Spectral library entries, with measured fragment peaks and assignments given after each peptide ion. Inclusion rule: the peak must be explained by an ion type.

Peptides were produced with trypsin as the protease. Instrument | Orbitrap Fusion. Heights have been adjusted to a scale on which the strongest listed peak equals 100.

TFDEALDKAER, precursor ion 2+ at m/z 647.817
	mz 120.080, I 5, assignment F immonium
	mz 175.118, I 15, assignment y1+
	mz 221.128, I 100, assignment a2+
	mz 245.077, I 7, assignment int(DE)
	mz 249.123, I 25, assignment b2+
	mz 263.102, I 5, assignment int(FD)
	mz 304.161, I 4, assignment y2+
	mz 316.114, I 13, assignment int(DEA)
	mz 346.139, I 3, assignment b3-H2O+
	mz 364.150, I 27, assignment b3+
	mz 366.206, I 3, assignment y6++
	mz 375.198, I 13, assignment y3+
	mz 392.145, I 3, assignment int(FDE)
	mz 401.726, I 6, assignment y7++
	mz 429.198, I 2, assignment int(DEAL)
	mz 457.239, I 7, assignment y8-H2O++
	mz 463.180, I 3, assignment int(FDEA)
	mz 465.198, I 4, assignment a4+
	mz 466.245, I 17, assignment y8++
	mz 475.183, I 3, assignment b4-H2O+
	mz 493.193, I 10, assignment b4+
	mz 503.294, I 36, assignment y4+
	mz 515.245, I 2, assignment y9-NH3++
	mz 523.759, I 51, assignment y9++
	mz 536.238, I 3, assignment a5+
	mz 546.221, I 6, assignment b5-H2O+
	mz 564.230, I 7, assignment b5+
	mz 588.283, I 2, assignment y10-H2O++
	mz 597.294, I 29, assignment y10++
	mz 618.320, I 37, assignment y5+
	mz 638.810, I 11, assignment precursor-H2O++
	mz 639.314, I 14, assignment precursor-H2O++ isotope
	mz 659.299, I 2, assignment b6-H2O+
	mz 677.315, I 3, assignment b6+
	mz 731.404, I 44, assignment y6+
	mz 792.344, I 6, assignment b7+
	mz 802.441, I 45, assignment y7+
	mz 913.473, I 2, assignment y8-H2O+
	mz 914.469, I 2, assignment y8-H2O+ isotope
	mz 931.481, I 26, assignment y8+
	mz 1028.498, I 4, assignment y9-H2O+
	mz 1029.493, I 5, assignment y9-NH3+
	mz 1046.507, I 79, assignment y9+
	mz 1120.513, I 4, assignment b10+
Estimated confidence: almost certain, 99%

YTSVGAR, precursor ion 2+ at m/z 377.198
	mz 112.087, I 1, assignment R-NH3 immonium
	mz 136.075, I 93, assignment Y immonium
	mz 158.092, I 5, assignment y1-NH3+
	mz 159.113, I 3, assignment int(SV-CO)
	mz 171.076, I 1, assignment int(TS-H2O)
	mz 175.119, I 15, assignment y1+
	mz 187.107, I 2, assignment int(SV)
	mz 189.087, I 1, assignment int(TS)
	mz 229.129, I 2, assignment y2-NH3+
	mz 237.123, I 38, assignment a2+
	mz 244.129, I 2, assignment int(SVG)
	mz 246.156, I 1, assignment y2+
	mz 247.108, I 8, assignment b2-H2O+
	mz 265.118, I 11, assignment b2+
	mz 286.151, I 10, assignment y3-NH3+
	mz 303.177, I 23, assignment y3+
	mz 334.140, I 5, assignment b3-H2O+
	mz 368.193, I 2, assignment precursor-H2O++
	mz 385.220, I 3, assignment y4-NH3+
	mz 402.246, I 15, assignment y4+
	mz 471.267, I 4, assignment y5-H2O+
	mz 472.251, I 3, assignment y5-NH3+
	mz 489.277, I 100, assignment y5+
	mz 572.315, I 3, assignment y6-H2O+
	mz 590.325, I 42, assignment y6+
Estimated confidence: almost certain, 99%

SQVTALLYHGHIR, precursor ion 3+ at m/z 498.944
	mz 136.075, I 28, assignment Y immonium
	mz 145.097, I 5, assignment int(TA-CO)
	mz 157.133, I 5, assignment int(AL-CO)
	mz 173.091, I 9, assignment int(TA)
	mz 173.128, I 5, assignment int(VT-CO)
	mz 175.118, I 15, assignment y1+
	mz 183.112, I 7, assignment int(VT-H2O)
	mz 185.128, I 3, assignment int(AL)
	mz 188.102, I 3, assignment a2+
	mz 198.087, I 5, assignment b2-H2O+
	mz 199.071, I 11, assignment b2-NH3+
	mz 199.180, I 3, assignment int(LL-CO)
	mz 201.123, I 6, assignment int(VT)
	mz 216.097, I 100, assignment b2+
	mz 227.175, I 3, assignment int(LL)
	mz 249.159, I 51, assignment int(LY-CO)
	mz 254.149, I 20, assignment int(VTA-H2O)
	mz 272.160, I 6, assignment int(VTA)
	mz 277.154, I 25, assignment int(LY)
	mz 286.176, I 19, assignment int(TAL)
	mz 288.202, I 5, assignment y2+
	mz 298.212, I 4, assignment int(ALL)
	mz 310.174, I 14, assignment y5++
	mz 315.166, I 10, assignment b3+
	mz 383.193, I 6, assignment y6-NH3++
	mz 385.244, I 9, assignment int(VTAL)
	mz 391.706, I 15, assignment y6++
	mz 399.260, I 10, assignment int(TALL)
	mz 425.261, I 8, assignment y3+
	mz 448.248, I 18, assignment y7++
	mz 482.283, I 40, assignment y4+
	mz 493.269, I 3, assignment precursor-NH3+++
	mz 496.274, I 4, assignment y8-NH3++
	mz 504.790, I 32, assignment y8++
	mz 540.308, I 37, assignment y9++
	mz 581.826, I 5, assignment y10-H2O++
	mz 590.832, I 77, assignment y10++
	mz 619.341, I 56, assignment y5+
	mz 631.361, I 11, assignment y11-H2O++
	mz 640.366, I 92, assignment y11++
	mz 695.883, I 24, assignment y12-NH3++
	mz 782.403, I 78, assignment y6+
	mz 895.487, I 47, assignment y7+
	mz 1008.570, I 14, assignment y8+
	mz 1079.605, I 12, assignment y9+
Estimated confidence: almost certain, 99%

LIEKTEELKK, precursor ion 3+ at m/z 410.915
	mz 129.102, I 100, assignment y1-H2O+
	mz 130.086, I 16, assignment y1-NH3+
	mz 147.113, I 25, assignment y1+
	mz 199.180, I 52, assignment a2+
	mz 215.139, I 9, assignment int(IE-CO)
	mz 227.175, I 8, assignment b2+
	mz 240.134, I 20, assignment int(EK-H2O)
	mz 242.186, I 7, assignment int(LK)
	mz 243.134, I 6, assignment int(IE)
	mz 258.146, I 5, assignment int(EK)
	mz 275.208, I 9, assignment y2+
	mz 360.140, I 7, assignment int(TEE)
	mz 371.232, I 3, assignment int(IEK)
	mz 388.292, I 9, assignment y3+
	mz 429.259, I 3, assignment y7-H2O++
	mz 429.748, I 4, assignment y7-NH3++
	mz 438.263, I 16, assignment y7++
	mz 473.224, I 5, assignment int(TEEL)
	mz 493.780, I 59, assignment y8-H2O++
	mz 499.324, I 3, assignment y4-H2O+
	mz 502.785, I 34, assignment y8++
	mz 517.335, I 7, assignment y4+
	mz 550.321, I 6, assignment y9-H2O++
	mz 559.327, I 42, assignment y9++
	mz 646.378, I 8, assignment y5+
	mz 729.414, I 9, assignment y6-H2O+
	mz 747.424, I 41, assignment y6+
	mz 875.518, I 14, assignment y7+
	mz 1004.556, I 5, assignment y8+
Estimated confidence: almost certain, 99%

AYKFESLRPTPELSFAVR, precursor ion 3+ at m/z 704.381
	mz 175.119, I 5, assignment y1+
	mz 201.123, I 3, assignment int(SL)
	mz 207.113, I 12, assignment a2+
	mz 235.107, I 9, assignment b2+
	mz 292.165, I 4, assignment int(YK)
	mz 363.204, I 2, assignment b3+
	mz 459.761, I 2, assignment y8++
	mz 492.263, I 3, assignment b4-H2O+
	mz 510.272, I 6, assignment b4+
	mz 579.325, I 2, assignment y5+
	mz 626.348, I 25, assignment y16+++
	mz 636.852, I 3, assignment y11++
	mz 639.303, I 2, assignment b5+
	mz 680.703, I 7, assignment y17+++
	mz 693.397, I 4, assignment y12++
	mz 698.366, I 2, assignment precursor-H2O+++
	mz 698.708, I 3, assignment precursor-NH3+++
	mz 736.916, I 16, assignment y13++
	mz 792.919, I 2, assignment y14-NH3++
	mz 801.433, I 42, assignment y14++
	mz 865.965, I 3, assignment y15-H2O++
	mz 874.971, I 100, assignment y15++
	mz 918.503, I 5, assignment y8+
	mz 919.484, I 4, assignment b16++
	mz 939.020, I 32, assignment y16++
	mz 1020.534, I 2, assignment y17++
	mz 1116.602, I 8, assignment y10+
Estimated confidence: almost certain, 99%